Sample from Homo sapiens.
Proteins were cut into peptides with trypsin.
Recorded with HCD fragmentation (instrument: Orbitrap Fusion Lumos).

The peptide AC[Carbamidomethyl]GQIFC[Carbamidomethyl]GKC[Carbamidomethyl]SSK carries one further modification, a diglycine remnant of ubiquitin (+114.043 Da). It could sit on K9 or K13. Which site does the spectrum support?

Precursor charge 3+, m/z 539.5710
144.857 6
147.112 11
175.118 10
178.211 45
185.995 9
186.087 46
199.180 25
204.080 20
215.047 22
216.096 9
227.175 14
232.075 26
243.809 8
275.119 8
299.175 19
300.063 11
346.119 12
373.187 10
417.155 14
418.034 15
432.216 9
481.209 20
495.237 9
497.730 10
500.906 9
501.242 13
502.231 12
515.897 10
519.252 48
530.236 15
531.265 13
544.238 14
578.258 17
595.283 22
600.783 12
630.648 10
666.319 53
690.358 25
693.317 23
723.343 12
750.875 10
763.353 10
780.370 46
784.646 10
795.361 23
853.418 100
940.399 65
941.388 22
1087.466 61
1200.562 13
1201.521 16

The modification sits at K9, so the peptide is AC[Carbamidomethyl]GQIFC[Carbamidomethyl]GK[GG]C[Carbamidomethyl]SSK. The signal assigned to y1 at 147.112 and y4 at 481.209 is compatible with K9 and not with K13.

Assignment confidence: high
Marked peaks: 940.399 (y7); 1087.466 (y8); 780.370 (y6); 232.075 (b2); 693.317 (y11 2+); 204.080 (a2); 481.209 (y4); 530.236 (b5); 544.238 (y8 2+); 417.155 (b4); 1200.562 (y9); 600.783 (y9 2+); 346.119 (internal C[Carbamidomethyl]GQ); 723.343 (y5); 147.112 (y1); 763.353 (y6-NH3)